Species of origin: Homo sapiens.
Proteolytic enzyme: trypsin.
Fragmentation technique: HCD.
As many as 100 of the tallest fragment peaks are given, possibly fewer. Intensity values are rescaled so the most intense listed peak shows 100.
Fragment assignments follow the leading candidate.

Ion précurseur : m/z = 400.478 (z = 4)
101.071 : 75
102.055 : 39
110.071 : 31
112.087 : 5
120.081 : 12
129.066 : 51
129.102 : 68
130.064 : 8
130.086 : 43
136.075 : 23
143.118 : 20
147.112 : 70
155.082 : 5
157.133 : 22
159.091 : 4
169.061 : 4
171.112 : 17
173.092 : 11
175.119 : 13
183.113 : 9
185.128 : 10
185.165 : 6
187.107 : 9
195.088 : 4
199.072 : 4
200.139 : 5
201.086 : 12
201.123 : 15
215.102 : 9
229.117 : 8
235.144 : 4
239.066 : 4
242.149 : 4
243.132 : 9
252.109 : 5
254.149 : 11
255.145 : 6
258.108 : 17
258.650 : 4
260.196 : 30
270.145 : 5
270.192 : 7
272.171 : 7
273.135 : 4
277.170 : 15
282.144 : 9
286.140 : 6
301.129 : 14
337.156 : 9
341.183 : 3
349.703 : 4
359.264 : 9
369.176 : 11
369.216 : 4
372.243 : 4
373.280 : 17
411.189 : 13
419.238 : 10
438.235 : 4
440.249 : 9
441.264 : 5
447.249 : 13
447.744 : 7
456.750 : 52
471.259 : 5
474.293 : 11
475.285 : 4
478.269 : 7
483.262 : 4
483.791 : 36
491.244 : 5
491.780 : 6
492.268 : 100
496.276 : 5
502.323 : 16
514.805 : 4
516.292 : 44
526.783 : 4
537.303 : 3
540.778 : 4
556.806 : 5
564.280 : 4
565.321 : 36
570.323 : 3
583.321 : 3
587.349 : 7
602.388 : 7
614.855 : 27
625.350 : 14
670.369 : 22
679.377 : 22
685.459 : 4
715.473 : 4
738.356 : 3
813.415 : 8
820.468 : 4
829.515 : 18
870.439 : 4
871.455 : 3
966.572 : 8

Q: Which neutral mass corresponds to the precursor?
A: 1597.883 Da = 4 × (m/z − 1.00728).

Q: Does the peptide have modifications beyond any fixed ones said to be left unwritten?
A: Yes. On the peptide: deamidation on N11.

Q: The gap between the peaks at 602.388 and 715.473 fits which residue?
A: The residue mass of leucine or isoleucine (L/I) is 113.084, which matches the gap of 113.085.

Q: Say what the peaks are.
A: 147.112 is y1 +K, 260.196 is y2 +I, 359.264 is y3 +V, 474.293 is y4 +N(deam), 602.388 is y5 +K, 715.473 is y6 +L, 829.515 is y7 +N, 966.572 is y8 +H, 483.791 is y8++, 565.321 is y9++ +Y, 614.855 is y10++ +V, 679.377 is y11++ +E, 171.112 is b2 +IG, 242.149 is b3 +A, 129.102 is y1-H2O, 130.086 is y1-NH3, 556.806 is y9-NH3++, 670.369 is y11-H2O++, 143.118 is a2, 258.108 is int. GAE, 471.259 is int. NLKN(deam), 102.055 is imm. E, 110.071 is imm. H, 136.075 is imm. Y

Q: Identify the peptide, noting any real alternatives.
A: IGAEVYHNLKN(deam)VIK - confident

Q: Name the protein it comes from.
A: Alpha-enolase (ENO1, P06733), residues 184 to 197.

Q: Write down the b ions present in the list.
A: b2 and b3.

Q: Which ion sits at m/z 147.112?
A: The peak at m/z 147.112 comes from y1, that is, the last residue (K), charge 1+.

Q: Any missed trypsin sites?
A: Total missed: 1 (after K10).